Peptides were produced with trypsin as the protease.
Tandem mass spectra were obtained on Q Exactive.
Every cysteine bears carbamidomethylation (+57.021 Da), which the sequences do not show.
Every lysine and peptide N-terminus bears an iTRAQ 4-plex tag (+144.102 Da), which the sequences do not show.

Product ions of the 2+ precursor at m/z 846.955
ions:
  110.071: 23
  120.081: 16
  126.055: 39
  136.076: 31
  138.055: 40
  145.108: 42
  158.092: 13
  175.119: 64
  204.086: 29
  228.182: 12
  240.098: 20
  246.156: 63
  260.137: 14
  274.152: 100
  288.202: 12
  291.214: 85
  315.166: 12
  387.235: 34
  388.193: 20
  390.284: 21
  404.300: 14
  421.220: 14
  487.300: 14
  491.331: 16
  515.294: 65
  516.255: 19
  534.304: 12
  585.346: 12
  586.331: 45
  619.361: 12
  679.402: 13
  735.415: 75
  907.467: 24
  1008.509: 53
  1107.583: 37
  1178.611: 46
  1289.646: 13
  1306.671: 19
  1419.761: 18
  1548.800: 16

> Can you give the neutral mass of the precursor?
The expression (m/z − 1.00728) × 2 evaluates to 1691.895 Da.

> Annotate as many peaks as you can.
* 175.119 = y1 +R
* 735.415 = y6
* 907.467 = y8 +GN(deam)
* 1008.509 = y9 +T
* 1107.583 = y10 +V
* 1178.611 = y11 +A
* 1306.671 = y12 +Q
* 1419.761 = y13 +I
* 274.152 = b1 +E
* 387.235 = b2 +I
* 515.294 = b3 +Q
* 586.331 = b4 +A
* 158.092 = y1-NH3
* 1289.646 = y12-NH3
* 246.156 = a1
* 487.300 = a3
* 315.166 = internal SQV
* 120.081 = F immonium
* 145.108 = whole tag

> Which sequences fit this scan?
EIQAVTGN(deam)SQVFVR
Match confidence: 0.98

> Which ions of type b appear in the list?
b1, b2, b3 and b4.

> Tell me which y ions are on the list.
y1, y6, y8, y9, y10, y11, y12 and y13.